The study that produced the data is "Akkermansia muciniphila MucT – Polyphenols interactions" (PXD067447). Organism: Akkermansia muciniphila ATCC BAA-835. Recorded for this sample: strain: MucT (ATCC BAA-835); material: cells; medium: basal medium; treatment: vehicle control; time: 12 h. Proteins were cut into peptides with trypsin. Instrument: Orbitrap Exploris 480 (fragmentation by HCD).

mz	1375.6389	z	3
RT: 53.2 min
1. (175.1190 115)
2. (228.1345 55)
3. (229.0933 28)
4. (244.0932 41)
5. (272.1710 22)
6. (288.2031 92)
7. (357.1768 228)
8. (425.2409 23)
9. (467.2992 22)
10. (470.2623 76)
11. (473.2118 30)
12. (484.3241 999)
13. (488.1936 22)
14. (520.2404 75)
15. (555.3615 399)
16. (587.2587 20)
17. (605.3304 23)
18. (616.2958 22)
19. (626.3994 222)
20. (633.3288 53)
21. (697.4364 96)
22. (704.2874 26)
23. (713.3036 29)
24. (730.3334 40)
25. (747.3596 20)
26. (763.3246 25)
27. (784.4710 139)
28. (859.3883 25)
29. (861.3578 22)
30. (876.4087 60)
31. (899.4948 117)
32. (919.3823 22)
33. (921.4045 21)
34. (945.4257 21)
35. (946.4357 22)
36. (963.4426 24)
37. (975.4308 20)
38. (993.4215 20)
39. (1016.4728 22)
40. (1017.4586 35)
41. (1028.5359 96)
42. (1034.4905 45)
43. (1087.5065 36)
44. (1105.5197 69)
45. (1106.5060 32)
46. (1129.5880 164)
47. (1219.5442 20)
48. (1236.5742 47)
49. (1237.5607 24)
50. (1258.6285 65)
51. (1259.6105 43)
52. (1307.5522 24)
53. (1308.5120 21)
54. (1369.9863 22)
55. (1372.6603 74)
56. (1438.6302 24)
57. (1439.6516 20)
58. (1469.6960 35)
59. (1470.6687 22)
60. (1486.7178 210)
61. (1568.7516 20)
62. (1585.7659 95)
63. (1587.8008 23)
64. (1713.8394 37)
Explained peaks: y1 +R = 175.12, y2 +I = 288.20, y4 +PV = 484.32, y5 +A = 555.36, y6 +A = 626.40, y7 +A = 697.44, y8 +S = 784.47, y9 +D = 899.49, y10 +E = 1028.54, y11 +T = 1129.59, y12 +E = 1258.63, y13 +N = 1372.66, y14 +N = 1486.72, y15 +V = 1585.77, y16 +Q = 1713.84, b2 +IN = 228.13, b3 +E = 357.18, b4 +L = 470.26, b5 +Y = 633.33, b7 +GG = 747.36, b8 +E = 876.41, b9 +S = 963.44, b10 +A = 1034.49, b11 +A = 1105.52, b14 +MSD = 1438.63, y4-NH3 = 467.30, y14-NH3 = 1469.70, y15-NH3 = 1568.75, b5-NH3 = 616.30, b7-NH3 = 730.33, b8-NH3 = 859.39, b9-H2O = 945.43, b10-H2O = 1016.47, b10-NH3 = 1017.46, b11-H2O = 1087.51, b12-NH3 = 1219.54, a5 = 605.33, NN internal = 229.09, NE internal = 244.09, NNMQ internal = 488.19, NELY internal = 520.24, b9-H2O isotope = 946.44
Candidates, best first:
1. INELYGGESAAMSDLMQELNNMQVNNETEDSAAAPVIR (confident)
Modified residues: none | Chemical formula: C170H274N48O65S3 | Precursor error: +4.3 ppm | Explained intensity: 88% | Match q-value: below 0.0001 | Source protein: Type II secretion system protein E (Amuc_1585, B2ULL8) | Residues: 137-174 | Taxon: Akkermansia muciniphila